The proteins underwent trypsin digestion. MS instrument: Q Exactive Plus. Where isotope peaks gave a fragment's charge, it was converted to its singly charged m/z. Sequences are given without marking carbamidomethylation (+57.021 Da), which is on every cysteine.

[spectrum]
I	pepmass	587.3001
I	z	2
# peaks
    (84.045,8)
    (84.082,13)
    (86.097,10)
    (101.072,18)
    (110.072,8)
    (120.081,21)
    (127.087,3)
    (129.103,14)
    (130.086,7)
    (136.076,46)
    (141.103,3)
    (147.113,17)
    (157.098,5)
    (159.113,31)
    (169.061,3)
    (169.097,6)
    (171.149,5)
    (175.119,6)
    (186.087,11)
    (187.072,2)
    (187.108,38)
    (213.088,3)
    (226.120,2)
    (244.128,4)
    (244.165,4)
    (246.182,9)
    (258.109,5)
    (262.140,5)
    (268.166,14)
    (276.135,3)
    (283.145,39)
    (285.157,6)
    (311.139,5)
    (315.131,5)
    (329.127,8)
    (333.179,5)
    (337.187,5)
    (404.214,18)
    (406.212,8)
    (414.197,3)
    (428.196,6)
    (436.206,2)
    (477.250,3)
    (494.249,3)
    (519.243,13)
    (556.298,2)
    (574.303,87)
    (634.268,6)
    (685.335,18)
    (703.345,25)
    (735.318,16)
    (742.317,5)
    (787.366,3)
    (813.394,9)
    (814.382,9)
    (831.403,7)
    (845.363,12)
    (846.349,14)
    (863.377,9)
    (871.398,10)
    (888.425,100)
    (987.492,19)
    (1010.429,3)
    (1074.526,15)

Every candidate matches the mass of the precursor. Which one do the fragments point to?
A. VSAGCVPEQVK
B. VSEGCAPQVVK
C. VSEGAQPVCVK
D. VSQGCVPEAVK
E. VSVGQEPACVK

Best fit: E
Ion types: b and y; matched: 6 for A, 6 for B, 7 for C, 6 for D and 12 for E.

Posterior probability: 99%
Peaks accounted for:
- 84.045: imm(E-H2O)
- 84.082: imm(K-NH3)
- 101.072: imm(Q)
- 129.103: y1-H2O+
- 130.086: y1-NH3+
- 147.113: y1+
- 157.098: VG internal
- 159.113: a2+
- 169.097: b2-H2O+
- 186.087: GQ internal
- 187.108: b2+
- 226.120: SVG-H2O internal
- 244.128: SVG internal
- 246.182: y2+
- 258.109: QE internal
- 268.166: b3-H2O+
- 285.157: VGQ internal
- 315.131: GQE internal
- 329.127: PAC internal
- 406.212: y3+
- 414.197: VGQE internal
- 428.196: PACV internal
- 436.206: y8-NH3++
- 477.250: y4+
- 494.249: y9++
- 574.303: y5+
- 685.335: y6-H2O+
- 703.345: y6+
- 813.394: y7-H2O+
- 814.382: y7-NH3+
- 831.403: y7+
- 871.398: y8-NH3+
- 888.425: y8+
- 987.492: y9+
- 1074.526: y10+